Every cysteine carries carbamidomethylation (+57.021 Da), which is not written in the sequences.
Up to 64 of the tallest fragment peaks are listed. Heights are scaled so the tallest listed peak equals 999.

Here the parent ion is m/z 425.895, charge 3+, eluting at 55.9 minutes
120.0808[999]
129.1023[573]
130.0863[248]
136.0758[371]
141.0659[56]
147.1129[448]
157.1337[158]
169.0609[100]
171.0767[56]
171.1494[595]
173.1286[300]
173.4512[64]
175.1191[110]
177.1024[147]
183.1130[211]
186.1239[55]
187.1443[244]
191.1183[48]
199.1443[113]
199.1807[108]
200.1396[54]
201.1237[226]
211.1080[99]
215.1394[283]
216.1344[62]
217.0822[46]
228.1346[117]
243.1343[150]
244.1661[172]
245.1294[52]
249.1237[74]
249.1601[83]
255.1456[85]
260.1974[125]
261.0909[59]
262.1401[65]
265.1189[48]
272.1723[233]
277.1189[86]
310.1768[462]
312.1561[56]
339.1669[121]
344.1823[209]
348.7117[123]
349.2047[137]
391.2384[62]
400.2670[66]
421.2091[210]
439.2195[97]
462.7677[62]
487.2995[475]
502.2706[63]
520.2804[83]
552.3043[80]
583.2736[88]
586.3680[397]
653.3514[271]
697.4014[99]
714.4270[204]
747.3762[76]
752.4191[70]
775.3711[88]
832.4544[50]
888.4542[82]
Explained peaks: [(175.1191, "y1 +R"), (272.1723, "y2 +P"), (400.2670, "y3 +K"), (487.2995, "y4 +S"), (586.3680, "y5 +V"), (714.4270, "y6 +Q"), (255.1456, "y2-NH3"), (697.4014, "y6-NH3"), (348.7117, "y6-H2O 2+"), (349.2047, "y6-NH3 2+"), (462.7677, "y8-H2O 2+"), (169.0609, "b2-H2O"), (120.0808, "Imm-F")]
Possible peptides:
1. EGFEVQVSKPR (prob. 99%)
Calculated mass: 1274.6619 Da
Share of listed intensity explained: 28%
Bonds covered: 6 of 10
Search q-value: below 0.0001
Species: Fusobacterium nucleatum
Observed mass: 1274.663 Da
Likely interfering peptide: VVTLEYK (2+), giving y1 147.1129, b2 199.1443, y2 310.1768, y3 439.2195, y4 552.3043, y5 653.3514, y6 752.4191

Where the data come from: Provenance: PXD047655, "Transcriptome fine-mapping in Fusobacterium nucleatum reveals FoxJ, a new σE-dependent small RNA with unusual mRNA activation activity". The sample comes from Fusobacterium nucleatum subsp. nucleatum ATCC 23726. Conditions of this sample: strain: ATCC 23726; material: cells; genome: NZ_CP028109.1. Enzymatic digestion was performed using trypsin. MS instrument: Orbitrap Fusion | fragmentation: HCD.